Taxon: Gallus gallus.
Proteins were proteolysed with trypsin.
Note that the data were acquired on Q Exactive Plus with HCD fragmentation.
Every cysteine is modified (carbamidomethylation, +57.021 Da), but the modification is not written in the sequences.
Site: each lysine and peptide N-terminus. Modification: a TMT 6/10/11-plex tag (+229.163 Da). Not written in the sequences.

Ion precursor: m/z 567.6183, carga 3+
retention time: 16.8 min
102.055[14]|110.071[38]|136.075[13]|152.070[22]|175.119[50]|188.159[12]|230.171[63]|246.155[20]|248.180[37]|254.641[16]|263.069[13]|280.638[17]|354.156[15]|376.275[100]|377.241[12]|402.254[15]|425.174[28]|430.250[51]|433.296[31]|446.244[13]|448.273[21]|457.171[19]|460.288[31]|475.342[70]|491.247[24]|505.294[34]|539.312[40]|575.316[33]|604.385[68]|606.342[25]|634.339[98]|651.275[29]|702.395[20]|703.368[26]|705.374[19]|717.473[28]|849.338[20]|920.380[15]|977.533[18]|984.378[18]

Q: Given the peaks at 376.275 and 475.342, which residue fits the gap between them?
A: Difference 99.067, in line with valine (V) (residue mass 99.068).

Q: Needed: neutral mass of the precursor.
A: 1699.833 Da. Working: subtract the proton mass 1.00728 from the m/z, then multiply by 3.

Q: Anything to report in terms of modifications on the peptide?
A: Yes, this peptide carries oxidation on M1 and oxidation on M4.

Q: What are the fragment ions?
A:
102.055 → immonium E
230.171 → cleaved tag
376.275 → y1
475.342 → y2
491.247 → b2
604.385 → y3
651.275 → b3
717.473 → y4
849.338 → b5-CH4SO
920.380 → b6-CH4SO
984.378 → b6

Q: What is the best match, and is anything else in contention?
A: M(+15.99)NCM(+15.99)DAIEVK
Chance of being right: 99%
Alternatives: none found

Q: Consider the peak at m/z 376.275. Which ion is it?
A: The signal at m/z 376.275 is annotated y1: the last residue (K), charge 1+.

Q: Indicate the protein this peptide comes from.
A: von Willebrand factor (VWF, F5XVB5), residues 1983 to 1992.